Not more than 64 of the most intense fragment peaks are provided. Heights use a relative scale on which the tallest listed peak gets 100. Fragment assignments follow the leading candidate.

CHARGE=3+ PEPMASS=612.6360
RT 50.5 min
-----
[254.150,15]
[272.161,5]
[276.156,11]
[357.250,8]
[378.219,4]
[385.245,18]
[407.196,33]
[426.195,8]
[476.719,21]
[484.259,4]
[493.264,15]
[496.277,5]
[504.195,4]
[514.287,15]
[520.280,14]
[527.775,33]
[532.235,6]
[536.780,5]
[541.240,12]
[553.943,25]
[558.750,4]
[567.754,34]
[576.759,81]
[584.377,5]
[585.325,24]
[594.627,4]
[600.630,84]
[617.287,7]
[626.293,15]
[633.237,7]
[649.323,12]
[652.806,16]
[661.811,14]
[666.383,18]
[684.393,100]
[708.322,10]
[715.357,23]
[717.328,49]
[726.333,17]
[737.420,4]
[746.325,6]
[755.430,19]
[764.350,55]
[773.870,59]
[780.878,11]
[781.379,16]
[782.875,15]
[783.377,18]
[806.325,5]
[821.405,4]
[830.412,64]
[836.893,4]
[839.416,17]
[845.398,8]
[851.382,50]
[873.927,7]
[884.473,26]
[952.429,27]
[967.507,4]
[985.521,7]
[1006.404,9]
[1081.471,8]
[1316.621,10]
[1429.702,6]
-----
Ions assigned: 684.393 b7; 576.759 y10²⁺; 830.412 y15-H2O²⁺; 773.870 y14-H2O²⁺; 764.350 y6; 851.382 y7; 717.328 y13-H2O²⁺; 567.754 y10-H2O²⁺; 407.196 y3; 952.429 y8; 884.473 b9; 585.325 b6; 476.719 y8²⁺; 755.430 b8; 385.245 b4; 666.383 b7-H2O; 783.377 y14²⁺ M+1; 726.333 y13²⁺; 839.416 y15²⁺; 652.806 y12-H2O²⁺; 782.875 y14²⁺; 254.150 b3-H2O; 514.287 b5; 626.293 y11²⁺; 661.811 y12²⁺; 520.280 y4; 541.240 y9²⁺; 649.323 y5; 276.156 y2; 1316.621 b13; 1081.471 y9; 357.250 a4; 426.195 y7²⁺; 985.521 b10; 873.927 y16-H2O²⁺; 617.287 y11-H2O²⁺; 1429.702 b14; 532.235 y9-H2O²⁺; 496.277 b5-H2O; 272.161 b3; 737.420 b8-H2O; 967.507 b10-H2O
Sequences that fit:
* ASLIEAVAETSDELMEK | 99%
Modified residues: none | Formula: C77H130N18O31S | Calculated monoisotopic mass: 1834.8870 Da | Mass error: -0.5 ppm | Intensity explained: 77% | Bonds covered: 14 of 16 | Measured neutral mass: 1834.886 Da | Order taken from the database: A1-S2, E16-K17

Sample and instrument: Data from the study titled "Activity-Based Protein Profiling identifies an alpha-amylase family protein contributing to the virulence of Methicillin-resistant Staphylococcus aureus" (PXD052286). The sample was obtained from Staphylococcus aureus. Activity-based protein profiling was used to find active retaining glycosidases in methicillin-resistant Staphylococcus aureus as possible drug targets. Live USA300 JE2 cells were labelled with a cocktail of three biotinylated glycosidase probes or with DMSO vehicle, in three biological replicates, and the probe-bound proteins were enriched on streptavidin and identified by LC-MS/MS. Candidate enzymes were then tested by CRISPRi silencing for growth, biofilm formation and virulence. Conditions of this sample: strain: USA300 JE2; material: cells; medium: tryptic soy agar with 100 mM MgCl2; time: 24 h growth; extract: streptavidin enrichment of probe-labelled proteins. enzyme=trypsin. Instrument used: LTQ Orbitrap. Fragmentation used: CID.